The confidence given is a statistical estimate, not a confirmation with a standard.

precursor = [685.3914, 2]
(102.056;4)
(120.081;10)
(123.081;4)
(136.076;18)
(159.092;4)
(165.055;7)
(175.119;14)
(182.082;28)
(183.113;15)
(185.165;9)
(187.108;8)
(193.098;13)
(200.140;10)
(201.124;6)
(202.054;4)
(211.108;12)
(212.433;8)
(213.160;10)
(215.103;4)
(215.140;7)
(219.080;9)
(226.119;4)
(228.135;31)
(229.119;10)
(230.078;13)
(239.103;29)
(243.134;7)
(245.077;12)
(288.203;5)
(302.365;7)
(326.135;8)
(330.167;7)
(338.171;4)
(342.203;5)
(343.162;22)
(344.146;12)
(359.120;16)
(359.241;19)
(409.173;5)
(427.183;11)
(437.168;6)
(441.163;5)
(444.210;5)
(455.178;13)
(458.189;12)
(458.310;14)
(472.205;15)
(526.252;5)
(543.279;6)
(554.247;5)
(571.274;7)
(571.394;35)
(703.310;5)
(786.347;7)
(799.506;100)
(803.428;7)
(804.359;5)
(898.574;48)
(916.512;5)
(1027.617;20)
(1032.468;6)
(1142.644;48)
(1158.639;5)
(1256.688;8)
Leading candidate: LNDEVIDLVALR (0.99)
Modified residues: none
Chemical formula: C60H104N16O20
Theoretical neutral mass: 1368.7613 Da
Mass error: +5.1 ppm
Matched intensity: 67%
Bond coverage: 10 of 11
Organism: Legionella pneumophila
Observed mass: 1368.768 Da
Order taken from the database: I6-D7
Ions assigned:
ion	m/z
y1	175.119
y2	288.203
y3	359.241
y4	458.310
y5	571.394
y7	799.506
y8	898.574
y9	1027.617
y10	1142.644
y11	1256.688
b2	228.135
b3	343.162
b4	472.205
b5	571.274
b2-NH3	211.108
b3-NH3	326.135
b4-NH3	455.178
b5-NH3	554.247
a2	200.140
a4	444.210
a5	543.279
int. VI-CO	185.165
int. EV-CO	201.124
int. VI	213.160
int. EV	229.119
int. ND	230.078
int. DE	245.077
int. EVI	342.203
int. DEV	344.146
int. NDE	359.120
int. NDEV	458.189
immonium E	102.056

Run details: Taxonomy: Legionella pneumophila. Proteolysis: trypsin. The measurements used Q Exactive as the mass spectrometer and HCD for fragmentation.